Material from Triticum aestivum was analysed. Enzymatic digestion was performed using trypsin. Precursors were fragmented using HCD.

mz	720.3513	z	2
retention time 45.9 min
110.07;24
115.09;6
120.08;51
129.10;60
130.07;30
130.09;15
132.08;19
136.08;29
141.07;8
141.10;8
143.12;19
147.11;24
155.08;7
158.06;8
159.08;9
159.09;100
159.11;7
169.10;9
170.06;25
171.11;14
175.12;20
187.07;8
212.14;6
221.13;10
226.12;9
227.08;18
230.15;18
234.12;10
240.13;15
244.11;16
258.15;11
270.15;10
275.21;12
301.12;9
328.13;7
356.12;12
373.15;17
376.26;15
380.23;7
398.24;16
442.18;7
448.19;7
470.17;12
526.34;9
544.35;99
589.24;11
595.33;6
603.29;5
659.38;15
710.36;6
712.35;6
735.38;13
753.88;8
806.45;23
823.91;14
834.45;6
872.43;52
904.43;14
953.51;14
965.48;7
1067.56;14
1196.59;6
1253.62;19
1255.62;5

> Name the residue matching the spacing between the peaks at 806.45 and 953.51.
They sit 147.06 apart, and that matches phenylalanine (F) (residue mass 147.07).

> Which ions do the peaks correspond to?
147.11 = y1 +K, 275.21 = y2 +K, 376.26 = y3 +T, 544.35 = y5 +PA, 659.38 = y6 +D, 806.45 = y7 +F, 953.51 = y8 +F, 1067.56 = y9 +N, 1196.59 = y10 +E, 1253.62 = y11 +G, 244.11 = b2 +WG, 373.15 = b3 +E, 129.10 = y1-H2O, 130.09 = y1-NH3, 526.34 = y5-H2O, 470.17 = b4-NH3, 141.10 = internal-PA-CO, 159.08 = internal-GE-CO, 169.10 = internal-PA, 187.07 = internal-GE, 212.14 = internal-TK-H2O, 230.15 = internal-TK, 270.15 = internal-PAT, 301.12 = internal-GEN, 398.24 = internal-PATK, 120.08 = Imm-F, 159.09 = Imm-W

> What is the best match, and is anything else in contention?
1. WGENFFDPATKK | firm

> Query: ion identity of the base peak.
The signal at m/z 159.09 corresponds to Imm-W, namely the immonium ion of tryptophan.

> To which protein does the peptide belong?
Tr-type G domain-containing protein (CFC21_074678, A0A9R1HP51), residues 245 to 256; the same sequence is also encoded elsewhere (other genes: 11).

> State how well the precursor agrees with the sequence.
m/z (calc) = 720.3513; error = 0.0 ppm.

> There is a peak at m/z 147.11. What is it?
The ion at m/z 147.11 is y1, corresponding to the last residue (K), charge 1+.